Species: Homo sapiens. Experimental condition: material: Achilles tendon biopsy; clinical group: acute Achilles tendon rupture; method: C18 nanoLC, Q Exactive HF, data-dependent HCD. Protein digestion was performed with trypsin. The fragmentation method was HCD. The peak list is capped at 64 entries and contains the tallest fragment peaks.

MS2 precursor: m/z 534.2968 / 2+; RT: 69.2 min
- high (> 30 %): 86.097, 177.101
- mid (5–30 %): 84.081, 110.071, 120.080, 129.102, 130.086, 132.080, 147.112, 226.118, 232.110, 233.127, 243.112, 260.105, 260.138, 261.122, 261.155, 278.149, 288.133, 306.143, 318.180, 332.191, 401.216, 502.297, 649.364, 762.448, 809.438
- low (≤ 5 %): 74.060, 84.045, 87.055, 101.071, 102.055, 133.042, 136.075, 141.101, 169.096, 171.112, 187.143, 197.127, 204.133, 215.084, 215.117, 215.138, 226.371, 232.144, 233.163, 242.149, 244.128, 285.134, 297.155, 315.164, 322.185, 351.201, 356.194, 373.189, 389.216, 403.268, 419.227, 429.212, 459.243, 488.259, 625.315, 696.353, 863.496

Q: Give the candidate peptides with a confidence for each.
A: [+57.0215]-FTLFGIANK
Match confidence: 0.85
Not ruled out: none found

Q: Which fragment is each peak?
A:
| m/z | ion |
|---|---|
| 74.060 | imm. T |
| 84.081 | imm. K-NH3 |
| 86.097 | imm. L/I |
| 87.055 | imm. N |
| 120.080 | imm. F |
| 129.102 | y1-H2O |
| 130.086 | y1-NH3 |
| 147.112 | y1 |
| 171.112 | internal GI |
| 177.101 | a1 |
| 187.143 | internal TL-CO |
| 197.127 | internal TL-H2O |
| 215.138 | internal TL |
| 242.149 | internal GIA |
| 244.128 | y2-NH3 |
| 261.155 | y2 |
| 278.149 | a2 |
| 288.133 | b2-H2O |
| 306.143 | b2 |
| 315.164 | y3-NH3 |
| 318.180 | internal LFG |
| 332.191 | y3 |
| 356.194 | internal GIAN |
| 389.216 | internal FGIA |
| 401.216 | b3-H2O |
| 419.227 | b3 |
| 502.297 | y5 |
| 649.364 | y6 |
| 762.448 | y7 |
| 863.496 | y8 |